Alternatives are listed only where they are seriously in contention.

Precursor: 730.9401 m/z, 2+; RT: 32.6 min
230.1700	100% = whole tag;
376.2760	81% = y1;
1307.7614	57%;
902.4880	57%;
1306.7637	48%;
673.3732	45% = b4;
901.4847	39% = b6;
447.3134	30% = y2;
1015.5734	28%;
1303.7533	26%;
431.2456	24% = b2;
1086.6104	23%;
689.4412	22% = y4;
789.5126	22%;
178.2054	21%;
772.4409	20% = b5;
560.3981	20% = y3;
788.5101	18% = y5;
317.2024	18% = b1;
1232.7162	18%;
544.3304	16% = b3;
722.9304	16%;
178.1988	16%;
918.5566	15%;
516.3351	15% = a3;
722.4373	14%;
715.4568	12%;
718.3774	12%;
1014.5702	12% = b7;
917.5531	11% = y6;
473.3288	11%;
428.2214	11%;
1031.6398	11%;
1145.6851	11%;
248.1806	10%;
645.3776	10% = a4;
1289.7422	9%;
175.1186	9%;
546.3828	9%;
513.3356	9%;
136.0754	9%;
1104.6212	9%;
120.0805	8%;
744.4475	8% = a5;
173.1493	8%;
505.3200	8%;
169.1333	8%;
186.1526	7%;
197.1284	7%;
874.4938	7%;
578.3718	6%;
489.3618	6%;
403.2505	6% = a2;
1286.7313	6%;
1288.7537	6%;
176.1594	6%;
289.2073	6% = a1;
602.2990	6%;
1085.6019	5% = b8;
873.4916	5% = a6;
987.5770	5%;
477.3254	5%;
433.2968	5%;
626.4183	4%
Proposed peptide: (tmt)-SNLEVEIAK(tmt)
Assignment confidence: 0.99
Close rivals: none in contention
Modified residues: a TMT 6/10/11-plex tag on the N-terminus and a TMT 6/10/11-plex tag on K9
Chemical formula: C59[13C]8H115N13[15N]2O20
Error: +0.3 ppm
Matched intensity: 46%
Bond coverage: 8 of 8
Protein: CD2-associated protein (Cd2ap, Q9JLQ0)
Measured neutral mass: 1459.866 Da
Stretches of unproven order: none

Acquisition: Source organism: Mus musculus. Sample conditions: run type: fraction series; material: liver; genotype: Hlcs floxed; time: 24 h fasted; tmt mix: eGFP-injected control and iCre-injected Hlcs liver knockout; fraction: 1. Digestion protease: trypsin. Which instrument and fragmentation? Orbitrap Fusion Lumos and HCD.